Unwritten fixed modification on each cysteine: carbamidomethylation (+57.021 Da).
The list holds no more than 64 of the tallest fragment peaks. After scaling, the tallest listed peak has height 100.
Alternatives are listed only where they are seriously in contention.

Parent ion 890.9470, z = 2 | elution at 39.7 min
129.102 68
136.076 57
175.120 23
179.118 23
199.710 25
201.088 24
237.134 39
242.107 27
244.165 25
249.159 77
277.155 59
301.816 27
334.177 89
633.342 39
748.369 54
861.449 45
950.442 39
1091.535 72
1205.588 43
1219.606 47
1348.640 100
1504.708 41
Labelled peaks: y2+ +PK (244.165), y5+ +FNQ (633.342), y6+ +D (748.369), y7+ +L (861.449), y9+ +TE (1091.535), y10+ +Q (1219.606), y11+ +E (1348.640), y13+ +GV (1504.708), b2+ +YL (277.155), b3+ +G (334.177), y1-H2O+ (129.102), a2+ (249.159), imm Y (136.076)
Rank 1: YLGVEQTELDFNQPK
How sure: 0.99
Formula: C80H121N19O27
From protein: L-fucose isomerase C-terminal domain-containing protein (ANACAC_02791, B0MGS2)
Location: 466-480
Order not shown by the fragments: Y1-L2, T7-E8, F11-Q13, P14-K15

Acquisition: The study's record names Anaerostipes caccae and Pseudoramibacter alactolyticus. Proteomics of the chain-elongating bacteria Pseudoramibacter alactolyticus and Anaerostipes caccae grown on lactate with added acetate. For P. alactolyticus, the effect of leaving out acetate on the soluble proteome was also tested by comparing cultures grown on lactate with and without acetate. Recorded for this sample: material: cells; time: mid-exponential phase. Protease: trypsin. Instrument: Q Exactive (fragmentation by HCD).